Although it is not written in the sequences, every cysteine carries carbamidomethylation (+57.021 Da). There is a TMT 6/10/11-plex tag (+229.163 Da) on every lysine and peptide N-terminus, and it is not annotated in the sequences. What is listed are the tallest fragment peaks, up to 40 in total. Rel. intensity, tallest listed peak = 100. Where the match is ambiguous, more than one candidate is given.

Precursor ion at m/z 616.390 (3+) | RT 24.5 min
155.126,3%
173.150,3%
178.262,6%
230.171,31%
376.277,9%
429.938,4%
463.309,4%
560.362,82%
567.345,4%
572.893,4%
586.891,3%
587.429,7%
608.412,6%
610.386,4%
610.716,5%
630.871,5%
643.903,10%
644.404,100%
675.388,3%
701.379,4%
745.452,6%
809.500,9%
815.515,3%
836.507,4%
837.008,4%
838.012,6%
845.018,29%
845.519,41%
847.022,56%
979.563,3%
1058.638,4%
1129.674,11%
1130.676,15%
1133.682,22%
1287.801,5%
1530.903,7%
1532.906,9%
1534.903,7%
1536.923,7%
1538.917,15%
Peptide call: KGGNKDPSK (confidence 0.99)
Elemental formula: C70[13C]16H147N17[15N]4O22
Calculated mass: 1846.1448 Da
From protein: Cytochrome b5 type B (LOC113836502, A0A8C2LQD7)
Position in protein: 104-112
Measured neutral mass: 1846.148 Da
Fragment annotation:
376.277,y1
463.309,y2
560.362,y3
675.388,y4
630.871,y8^2+
587.429,b1
815.515,b4
586.891,b5^2+
1287.801,b6
644.404,b6^2+
1129.674,y6-NH3
610.386,p-H2O^3+
610.716,p-NH3^3+
230.171,whole tag
1130.676,y6-NH3 isotope

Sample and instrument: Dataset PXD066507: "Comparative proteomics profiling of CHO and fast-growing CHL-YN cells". Taxon: Cricetulus griseus. Recorded for this sample: tmt channels: CHO-K1-IgG cells, CHL-YN-IgG cells, lung tissue (triplicates); fraction: 24. Peptides were produced with trypsin as the protease. Mass spectrometer: Orbitrap Fusion Lumos. Fragmentation method: HCD.